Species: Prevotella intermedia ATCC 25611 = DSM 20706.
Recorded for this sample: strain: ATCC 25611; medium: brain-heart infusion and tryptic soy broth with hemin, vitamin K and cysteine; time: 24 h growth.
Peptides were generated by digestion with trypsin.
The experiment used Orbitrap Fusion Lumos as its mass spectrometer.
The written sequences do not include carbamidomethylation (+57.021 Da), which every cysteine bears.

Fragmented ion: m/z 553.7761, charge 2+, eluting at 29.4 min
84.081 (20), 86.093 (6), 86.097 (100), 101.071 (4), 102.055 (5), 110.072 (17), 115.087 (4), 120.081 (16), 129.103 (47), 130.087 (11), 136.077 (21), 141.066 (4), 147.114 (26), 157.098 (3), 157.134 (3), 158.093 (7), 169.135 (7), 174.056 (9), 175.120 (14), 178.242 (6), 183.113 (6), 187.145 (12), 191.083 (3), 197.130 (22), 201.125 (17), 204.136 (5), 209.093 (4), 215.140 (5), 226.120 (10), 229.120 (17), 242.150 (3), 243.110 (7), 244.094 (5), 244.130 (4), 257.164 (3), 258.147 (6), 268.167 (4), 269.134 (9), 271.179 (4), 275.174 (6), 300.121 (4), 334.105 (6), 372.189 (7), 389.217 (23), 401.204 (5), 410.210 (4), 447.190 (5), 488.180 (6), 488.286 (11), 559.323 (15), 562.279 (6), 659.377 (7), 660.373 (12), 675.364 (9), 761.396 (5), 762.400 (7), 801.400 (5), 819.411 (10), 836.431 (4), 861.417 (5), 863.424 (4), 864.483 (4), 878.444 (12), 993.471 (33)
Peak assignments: 147.114 -> y1 +K, 275.174 -> y2 +Q, 389.217 -> y3 +N, 488.286 -> y4 +V, 559.323 -> y5 +A, 660.373 -> y6 +T, 878.444 -> y7 +W[Dioxidation], 993.471 -> y8 +D, 229.120 -> b2 +ID, 447.190 -> b3 +W[Dioxidation], 129.103 -> y1-H2O, 130.087 -> y1-NH3, 257.164 -> y2-H2O, 258.147 -> y2-NH3, 372.189 -> y3-NH3, 861.417 -> y7-NH3, 201.125 -> a2, 243.110 -> int(NQ), 334.105 -> int(DW[Dioxidation]), 84.081 -> imm(K-NH3), 86.097 -> imm(L/I), 101.071 -> imm(Q)
Match: IDW[Dioxidation]TAVNQK, 90%
Theoretical neutral mass: 1105.5404 Da
Observed mass: 1105.538 Da
Residues whose order the peaks leave open: none